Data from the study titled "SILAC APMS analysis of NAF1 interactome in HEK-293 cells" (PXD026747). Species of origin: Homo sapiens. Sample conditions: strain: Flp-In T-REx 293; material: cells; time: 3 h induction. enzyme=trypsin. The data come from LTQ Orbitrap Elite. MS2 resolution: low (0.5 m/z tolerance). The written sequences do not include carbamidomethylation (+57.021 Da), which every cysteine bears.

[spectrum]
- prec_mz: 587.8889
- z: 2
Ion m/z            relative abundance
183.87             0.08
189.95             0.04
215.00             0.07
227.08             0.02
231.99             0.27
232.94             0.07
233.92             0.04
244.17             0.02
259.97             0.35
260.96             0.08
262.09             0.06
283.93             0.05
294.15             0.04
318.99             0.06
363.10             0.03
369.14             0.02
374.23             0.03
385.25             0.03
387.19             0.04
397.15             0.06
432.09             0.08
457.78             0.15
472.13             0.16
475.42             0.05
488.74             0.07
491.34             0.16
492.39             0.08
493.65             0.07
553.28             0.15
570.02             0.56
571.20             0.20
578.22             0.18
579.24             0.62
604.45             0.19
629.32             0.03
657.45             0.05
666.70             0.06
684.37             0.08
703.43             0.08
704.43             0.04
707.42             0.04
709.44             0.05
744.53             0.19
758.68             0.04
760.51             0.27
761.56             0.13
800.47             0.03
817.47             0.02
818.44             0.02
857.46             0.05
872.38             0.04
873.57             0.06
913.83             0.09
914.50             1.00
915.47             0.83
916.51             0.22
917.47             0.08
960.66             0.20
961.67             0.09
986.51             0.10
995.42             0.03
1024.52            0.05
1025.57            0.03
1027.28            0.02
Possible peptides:
* LTSLGVIGALVK(+4), 99%
Calculated mass: 1173.7635 Da
Protein's organism: Homo sapiens
Neutral mass: 1173.763 Da
Order not shown by the fragments: L1-T2, G8-V11
Annotation:
y5 491.34
y6 +I 604.45
y7 +V 703.43
y8 +G 760.51
y9 +L 873.57
y10 +S 960.66
b2 +LT 215.00
b5 +SLG 472.13
b7 +VI 684.37
b11 1024.52
b4-H2O 397.15
b6-H2O 553.28
a4 387.19
parent-H2O 2+ 579.24
y7 isotope 704.43
y8 isotope 761.56
y10 isotope 961.67
b11 isotope 1025.57